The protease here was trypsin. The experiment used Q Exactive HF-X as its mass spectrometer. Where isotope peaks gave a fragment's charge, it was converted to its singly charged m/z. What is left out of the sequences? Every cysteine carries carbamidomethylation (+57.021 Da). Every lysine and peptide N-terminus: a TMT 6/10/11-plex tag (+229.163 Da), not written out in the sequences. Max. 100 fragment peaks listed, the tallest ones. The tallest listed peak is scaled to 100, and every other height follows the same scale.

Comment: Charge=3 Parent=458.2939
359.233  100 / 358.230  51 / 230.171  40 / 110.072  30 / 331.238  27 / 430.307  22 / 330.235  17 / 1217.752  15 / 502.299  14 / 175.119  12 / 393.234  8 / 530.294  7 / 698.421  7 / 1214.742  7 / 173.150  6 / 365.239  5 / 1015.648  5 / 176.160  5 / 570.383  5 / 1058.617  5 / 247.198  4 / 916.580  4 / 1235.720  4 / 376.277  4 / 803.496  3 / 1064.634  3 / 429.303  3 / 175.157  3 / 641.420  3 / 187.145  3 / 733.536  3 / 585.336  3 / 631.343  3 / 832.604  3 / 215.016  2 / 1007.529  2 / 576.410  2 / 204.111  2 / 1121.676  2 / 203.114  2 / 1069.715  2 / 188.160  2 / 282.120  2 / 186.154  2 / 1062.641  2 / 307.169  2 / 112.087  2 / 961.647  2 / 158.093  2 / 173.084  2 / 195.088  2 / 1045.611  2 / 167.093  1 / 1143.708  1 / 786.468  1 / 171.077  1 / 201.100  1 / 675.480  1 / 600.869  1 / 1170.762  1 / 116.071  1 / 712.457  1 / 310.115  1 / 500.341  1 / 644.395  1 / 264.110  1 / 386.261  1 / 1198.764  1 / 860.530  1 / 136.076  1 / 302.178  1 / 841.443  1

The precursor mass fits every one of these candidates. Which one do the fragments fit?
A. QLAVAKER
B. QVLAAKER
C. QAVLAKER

Answer: B
Matched b and y ions by option: 7 for A, 10 for B and 7 for C.

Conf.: 99%
Explained peaks: 112.087 is imm(R-NH3); 158.093 is y1-NH3; 175.119 is y1; 230.171 is whole tag; 330.235 is a1; 358.230 is b1; 429.303 is a2; 500.341 is internal-AAK; 570.383 is b3; 641.420 is b4; 644.395 is y3-NH3; 712.457 is b5; 786.468 is y5-NH3; 803.496 is y5; 916.580 is y6; 1015.648 is y7; 1069.715 is b6; 1170.762 is a7; 1198.764 is b7